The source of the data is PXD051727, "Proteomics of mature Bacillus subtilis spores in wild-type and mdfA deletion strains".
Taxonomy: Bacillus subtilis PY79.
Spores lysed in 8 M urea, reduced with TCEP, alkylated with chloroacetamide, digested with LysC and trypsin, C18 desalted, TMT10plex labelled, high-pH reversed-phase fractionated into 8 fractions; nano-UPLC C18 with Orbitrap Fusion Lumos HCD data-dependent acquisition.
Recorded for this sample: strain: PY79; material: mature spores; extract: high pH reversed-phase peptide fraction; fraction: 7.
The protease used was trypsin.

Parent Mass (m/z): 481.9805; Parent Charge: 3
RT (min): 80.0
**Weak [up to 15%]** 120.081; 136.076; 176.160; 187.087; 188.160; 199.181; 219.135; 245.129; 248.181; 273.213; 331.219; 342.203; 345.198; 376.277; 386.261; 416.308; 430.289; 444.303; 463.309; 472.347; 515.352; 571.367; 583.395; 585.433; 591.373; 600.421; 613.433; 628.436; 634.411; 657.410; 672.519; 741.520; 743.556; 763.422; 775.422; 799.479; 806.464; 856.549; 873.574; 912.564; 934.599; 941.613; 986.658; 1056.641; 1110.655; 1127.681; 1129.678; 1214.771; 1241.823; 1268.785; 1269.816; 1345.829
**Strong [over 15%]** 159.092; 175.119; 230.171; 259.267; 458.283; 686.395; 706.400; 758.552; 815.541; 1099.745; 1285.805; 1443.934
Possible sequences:
#1 (tmt)-DLLDLIK(tmt)R (very high)
Modified residues: a TMT 6/10/11-plex tag on the N-terminus and a TMT 6/10/11-plex tag on K7
Formula: C60[13C]8H120N14[15N]2O17
Theoretical neutral mass: 1442.9226 Da
Error: -2.1 ppm
Matched intensity: 47%
Backbone bonds with an ion: 7 of 7
From protein: Uncharacterized ABC transporter ATP-binding protein YvrA (yvrA, O34631)
Taxon: Bacillus subtilis
Measured neutral mass: 1442.920 Da
Assigned peaks: 175.12 (y1); 230.17 (whole tag); 342.20 (LLD internal); 345.20 (b1); 430.29 (a2); 458.28 (b2); 515.35 (y2-NH3); 571.37 (b3); 628.44 (y3-NH3); 686.40 (b4); 741.52 (y4-NH3); 758.55 (y4); 799.48 (b5); 856.55 (y5-NH3); 873.57 (y5); 912.56 (b6); 986.66 (y6); 1099.75 (y7); 1241.82 (a7); 1269.82 (b7); 1443.93 (prec)